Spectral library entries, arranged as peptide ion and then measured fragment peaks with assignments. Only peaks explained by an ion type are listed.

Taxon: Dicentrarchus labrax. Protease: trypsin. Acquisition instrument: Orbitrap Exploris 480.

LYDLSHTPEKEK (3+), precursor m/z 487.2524
129.102 30 y1-H2O
130.086 12 y1-NH3
136.076 100 immonium Y
147.113 22 y1
249.160 31 a2
258.145 6 y2-H2O
276.156 5 y2
277.156 4 b2
404.251 5 y3
425.720 5 y7-H2O++
434.730 5 y7++
469.239 7 y8-H2O++
478.247 7 y8++
525.784 4 y9-H2O++
534.791 7 y9++
583.294 8 y10-H2O++
592.302 24 b5
630.347 16 y5
664.826 9 y11-H2O++
673.831 27 y11++
731.393 10 y6
955.481 4 y8
Estimated confidence: firm, 99%